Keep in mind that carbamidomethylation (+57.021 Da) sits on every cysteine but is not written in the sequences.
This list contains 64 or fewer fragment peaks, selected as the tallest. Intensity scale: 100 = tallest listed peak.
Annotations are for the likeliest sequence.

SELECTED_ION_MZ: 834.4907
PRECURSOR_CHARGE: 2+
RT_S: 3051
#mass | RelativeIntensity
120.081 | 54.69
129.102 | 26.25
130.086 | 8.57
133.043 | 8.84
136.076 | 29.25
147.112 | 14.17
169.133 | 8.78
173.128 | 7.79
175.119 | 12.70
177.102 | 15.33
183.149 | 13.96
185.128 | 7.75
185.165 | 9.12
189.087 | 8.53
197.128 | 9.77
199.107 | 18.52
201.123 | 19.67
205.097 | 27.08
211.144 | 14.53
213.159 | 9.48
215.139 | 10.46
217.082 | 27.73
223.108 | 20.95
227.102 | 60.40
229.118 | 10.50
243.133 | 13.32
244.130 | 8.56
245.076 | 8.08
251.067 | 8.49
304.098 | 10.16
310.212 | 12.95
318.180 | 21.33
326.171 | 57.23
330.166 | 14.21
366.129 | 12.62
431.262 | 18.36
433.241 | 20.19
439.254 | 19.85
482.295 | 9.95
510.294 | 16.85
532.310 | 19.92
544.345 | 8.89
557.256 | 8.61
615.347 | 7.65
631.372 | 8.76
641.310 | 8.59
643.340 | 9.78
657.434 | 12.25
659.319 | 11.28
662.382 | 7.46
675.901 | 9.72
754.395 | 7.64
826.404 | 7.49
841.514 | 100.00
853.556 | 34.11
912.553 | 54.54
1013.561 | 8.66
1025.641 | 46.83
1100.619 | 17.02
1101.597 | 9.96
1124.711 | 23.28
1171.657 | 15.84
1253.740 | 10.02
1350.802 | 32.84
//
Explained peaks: 147.112 = y(1) +K, 433.241 = y(4) +GTQ, 532.310 = y(5) +V, 631.372 = y(6) +V, 841.514 = y(8) +PL, 912.553 = y(9) +A, 1025.641 = y(10) +L, 1124.711 = y(11) +V, 1253.740 = y(12) +E, 1350.802 = y(13) +P, 675.901 = y(13)^2+, 205.097 = b(2) +GF, 318.180 = b(3) +L, 643.340 = b(6) +PEV, 129.102 = y(1)-H2O, 130.086 = y(1)-NH3, 177.102 = a(2), 615.347 = a(6), 183.149 = internal-LP-CO, 185.128 = internal-LA, 185.165 = internal-VL-CO, 199.107 = internal-PE-CO, 201.123 = internal-EV-CO, 211.144 = internal-LP, 213.159 = internal-VL, 227.102 = internal-PE, 229.118 = internal-EV, 310.212 = internal-PLV, 326.171 = internal-PEV, 439.254 = internal-LPEV, 510.294 = internal-PEVLA, 120.081 = immonium F
Shortlist:
  GFLPEVLAPLVVGTQK, probability 99%
Elemental formula: C79H130N18O21
Calculated mass: 1666.9658 Da
Precursor error: +0.6 ppm
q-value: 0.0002
Measured neutral mass: 1666.967 Da
Order not shown by the fragments: G1-F2, P9-L10, G13-Q15

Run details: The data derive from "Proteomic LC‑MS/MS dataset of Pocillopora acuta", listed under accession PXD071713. The analysed material came from Pocillopora acuta. Sample details: material: whole larvae (pool of 10); time: stage 4 settler. The proteins had been digested by trypsin. How were the spectra acquired? On Q Exactive HF, using HCD.